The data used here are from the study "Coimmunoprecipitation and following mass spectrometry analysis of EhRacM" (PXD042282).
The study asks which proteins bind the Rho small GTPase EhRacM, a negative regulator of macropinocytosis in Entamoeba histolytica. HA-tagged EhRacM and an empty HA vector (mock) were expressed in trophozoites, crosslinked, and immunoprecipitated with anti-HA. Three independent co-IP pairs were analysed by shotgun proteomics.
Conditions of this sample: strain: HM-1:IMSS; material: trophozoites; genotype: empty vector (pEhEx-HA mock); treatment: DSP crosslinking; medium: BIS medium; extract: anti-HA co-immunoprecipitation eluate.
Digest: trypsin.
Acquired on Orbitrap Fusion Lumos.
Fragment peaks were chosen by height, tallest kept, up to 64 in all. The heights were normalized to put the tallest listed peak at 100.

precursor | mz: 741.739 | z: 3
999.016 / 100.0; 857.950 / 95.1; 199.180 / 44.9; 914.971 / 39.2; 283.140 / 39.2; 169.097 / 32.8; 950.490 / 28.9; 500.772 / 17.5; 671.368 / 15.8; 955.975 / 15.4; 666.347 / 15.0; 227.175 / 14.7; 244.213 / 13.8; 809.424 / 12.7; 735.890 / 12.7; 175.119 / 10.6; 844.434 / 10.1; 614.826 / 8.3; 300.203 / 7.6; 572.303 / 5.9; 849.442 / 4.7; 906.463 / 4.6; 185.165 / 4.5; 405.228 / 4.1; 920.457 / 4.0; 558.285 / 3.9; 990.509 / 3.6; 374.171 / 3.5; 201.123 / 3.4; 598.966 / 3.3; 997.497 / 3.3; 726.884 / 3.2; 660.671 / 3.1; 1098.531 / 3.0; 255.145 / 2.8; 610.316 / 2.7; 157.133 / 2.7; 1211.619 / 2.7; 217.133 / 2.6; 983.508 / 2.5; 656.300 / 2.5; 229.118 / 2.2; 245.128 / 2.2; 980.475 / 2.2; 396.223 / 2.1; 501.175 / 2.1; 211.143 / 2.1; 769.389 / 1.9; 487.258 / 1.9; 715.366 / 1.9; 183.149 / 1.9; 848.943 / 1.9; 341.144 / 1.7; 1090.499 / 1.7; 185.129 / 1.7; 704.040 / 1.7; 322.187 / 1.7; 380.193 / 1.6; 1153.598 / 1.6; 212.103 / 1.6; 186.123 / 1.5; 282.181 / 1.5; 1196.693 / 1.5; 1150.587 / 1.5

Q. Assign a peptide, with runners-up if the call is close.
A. ILPANPFEILDRPGVGEVMR, very high

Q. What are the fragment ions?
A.
- y18++, 999.016
- y15++, 857.950
- a2, 199.180
- y16++, 914.971
- internal PAN, 283.140
- internal PA, 169.097
- y17++, 950.490
- y9++, 500.772
- y12++, 671.368
- y18+++, 666.347
- b2, 227.175
- y14++, 809.424
- y13++, 735.890
- y1, 175.119
- y8, 844.434
- y11++, 614.826
- y15-NH3++, 849.442
- y16-NH3++, 906.463
- y3, 405.228
- y10++, 558.285
- y18-NH3++, 990.509
- internal PFE, 374.171
- internal LD-CO, 201.123
- y13-H2O++, 726.884
- y10-NH3, 1098.531
- y11-NH3, 1211.619
- internal PF-CO, 217.133
- y9-NH3, 983.508
- internal PANPFE, 656.300
- internal LD, 229.118
- internal PF, 245.128
- internal LPAN, 396.223
- internal LP, 211.143
- internal PFEI, 487.258
- internal PFEILD, 715.366
- internal LP-CO, 183.149
- y15-H2O++, 848.943
- y19+++, 704.040
- internal PANP, 380.193
- internal NP, 212.103
- internal LPA, 282.181